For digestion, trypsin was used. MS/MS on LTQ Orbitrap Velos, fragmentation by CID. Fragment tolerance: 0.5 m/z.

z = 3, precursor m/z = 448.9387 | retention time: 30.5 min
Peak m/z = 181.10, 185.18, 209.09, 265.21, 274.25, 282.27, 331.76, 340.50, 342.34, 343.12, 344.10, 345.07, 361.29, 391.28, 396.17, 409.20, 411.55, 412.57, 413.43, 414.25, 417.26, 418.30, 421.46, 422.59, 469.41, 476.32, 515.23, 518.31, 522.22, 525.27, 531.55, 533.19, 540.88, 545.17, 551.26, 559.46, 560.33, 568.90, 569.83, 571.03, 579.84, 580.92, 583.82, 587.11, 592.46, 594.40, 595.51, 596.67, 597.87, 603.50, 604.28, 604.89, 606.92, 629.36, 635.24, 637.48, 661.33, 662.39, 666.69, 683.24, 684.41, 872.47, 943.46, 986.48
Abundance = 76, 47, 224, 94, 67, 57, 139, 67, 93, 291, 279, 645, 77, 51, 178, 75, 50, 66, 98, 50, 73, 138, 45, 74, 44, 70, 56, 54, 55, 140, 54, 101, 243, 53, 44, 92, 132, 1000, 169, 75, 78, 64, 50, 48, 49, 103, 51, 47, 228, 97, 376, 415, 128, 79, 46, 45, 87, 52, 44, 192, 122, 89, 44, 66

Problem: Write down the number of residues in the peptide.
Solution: It contains 13 residues.

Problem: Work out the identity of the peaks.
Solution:
181.10 a(2)
209.09 b(2)
265.21 y(3)
343.12 b(6)++
409.20 b(4)
476.32 b(9)++
522.22 b(5)
525.27 y(10)++
540.88 b(10)++
568.90 y(11)++
597.87 b(12)++
604.28 y(12)++
661.33 y(7)

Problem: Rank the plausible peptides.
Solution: HASLIR(+6.02)PLGEGGK(+4.03)
Confidence: confident, 99%